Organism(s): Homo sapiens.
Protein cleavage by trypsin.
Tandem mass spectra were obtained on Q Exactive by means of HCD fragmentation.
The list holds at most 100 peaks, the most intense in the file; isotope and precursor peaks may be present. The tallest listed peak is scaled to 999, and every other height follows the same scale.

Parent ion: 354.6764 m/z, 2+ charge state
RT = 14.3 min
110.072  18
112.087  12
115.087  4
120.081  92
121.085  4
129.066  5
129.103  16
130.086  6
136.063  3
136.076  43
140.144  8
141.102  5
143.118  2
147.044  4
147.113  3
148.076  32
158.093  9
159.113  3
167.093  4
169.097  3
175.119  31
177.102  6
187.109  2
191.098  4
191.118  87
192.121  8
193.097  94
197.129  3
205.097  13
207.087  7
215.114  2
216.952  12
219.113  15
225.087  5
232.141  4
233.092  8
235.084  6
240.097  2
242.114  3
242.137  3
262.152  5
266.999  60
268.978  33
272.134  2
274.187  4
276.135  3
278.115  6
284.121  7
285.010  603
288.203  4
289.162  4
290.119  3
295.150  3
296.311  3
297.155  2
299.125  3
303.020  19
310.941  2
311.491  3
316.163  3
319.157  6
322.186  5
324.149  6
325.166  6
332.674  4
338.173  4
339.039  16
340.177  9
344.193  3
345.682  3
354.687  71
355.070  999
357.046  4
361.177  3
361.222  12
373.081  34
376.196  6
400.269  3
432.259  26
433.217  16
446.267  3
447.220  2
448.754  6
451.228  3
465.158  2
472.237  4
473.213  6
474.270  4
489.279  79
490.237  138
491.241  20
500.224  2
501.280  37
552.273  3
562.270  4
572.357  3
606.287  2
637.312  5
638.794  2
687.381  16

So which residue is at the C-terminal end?
Arginine, symbol R.

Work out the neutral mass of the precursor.
M = (m/z − 1.00728) × 2 = 707.338 Da.

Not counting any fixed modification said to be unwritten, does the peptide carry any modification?
None.

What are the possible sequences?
{"AFGGSGGR": "99%"}

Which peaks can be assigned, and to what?
mz,ion
175.119,y1
232.141,y2
289.162,y3
376.196,y4
433.217,y5
490.237,y6
637.312,y7
319.157,y7^2+
219.113,b2
276.135,b3
158.093,y1-NH3
215.114,y2-NH3
272.134,y3-NH3
473.213,y6-NH3
191.118,a2
112.087,R-NH3 immonium
120.081,F immonium
121.085,F immonium iso1
192.121,a2 iso1
491.241,y6 iso1

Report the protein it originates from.
Keratin, type II cytoskeletal 2 epidermal (KRT2, P35908), residues 517 to 524.

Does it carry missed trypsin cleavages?
Count: 0.

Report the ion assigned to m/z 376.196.
The ion y4 accounts for m/z 376.196: the last 4 residues (SGGR), charge 1+.